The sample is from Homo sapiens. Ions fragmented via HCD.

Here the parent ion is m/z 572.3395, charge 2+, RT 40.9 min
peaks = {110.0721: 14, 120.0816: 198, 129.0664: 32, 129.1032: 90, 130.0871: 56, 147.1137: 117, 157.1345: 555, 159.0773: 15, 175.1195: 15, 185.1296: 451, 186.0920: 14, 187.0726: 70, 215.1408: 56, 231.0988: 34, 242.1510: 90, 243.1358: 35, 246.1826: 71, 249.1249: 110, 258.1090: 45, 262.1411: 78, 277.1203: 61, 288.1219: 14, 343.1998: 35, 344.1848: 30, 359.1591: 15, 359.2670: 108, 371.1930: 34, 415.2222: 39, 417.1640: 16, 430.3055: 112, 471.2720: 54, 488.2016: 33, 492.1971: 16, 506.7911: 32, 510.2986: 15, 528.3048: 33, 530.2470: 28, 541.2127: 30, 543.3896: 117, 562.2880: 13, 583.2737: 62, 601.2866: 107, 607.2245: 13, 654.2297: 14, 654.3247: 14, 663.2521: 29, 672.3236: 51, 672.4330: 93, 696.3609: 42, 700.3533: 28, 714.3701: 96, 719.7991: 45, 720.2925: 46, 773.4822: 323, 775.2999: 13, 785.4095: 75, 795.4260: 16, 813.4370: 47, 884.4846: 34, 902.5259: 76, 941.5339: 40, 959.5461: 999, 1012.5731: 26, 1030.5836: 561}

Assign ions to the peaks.
y9 (959.5461); y10 (1030.5836); a2 (157.1345); b2 (185.1296); y7 (773.4822); y5 (543.3896); y1 (147.1137); y4 (430.3055); y3 (359.2670); b6 (601.2866); b7 (714.3701); y6 (672.4330); b3 (242.1510); y1-H2O (129.1032); y8 (902.5259); b8 (785.4095); y2 (246.1826); int(GE) (187.0726); b6-H2O (583.2737); y1-NH3 (130.0871); int(EL-CO) (215.1408); y9-H2O^2+ (471.2720); int(AGE) (258.1090); b7-H2O (696.3609); y9-H2O (941.5339); int(TELA) (415.2222); int(EL) (243.1358); a4 (343.1998); int(ET) (231.0988); b4 (371.1930); int(AG) (129.0664); y10-H2O^2+ (506.7911); int(TEL) (344.1848); y10-H2O (1012.5731); int(GETE) (417.1640); int(GE-CO) (159.0773); int(AGET) (359.1591); int(GET) (288.1219)

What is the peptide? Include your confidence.
IAGETELALVK (prob. 99%)

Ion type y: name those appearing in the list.
y1, y2, y3, y4, y5, y6, y7, y8, y9 and y10.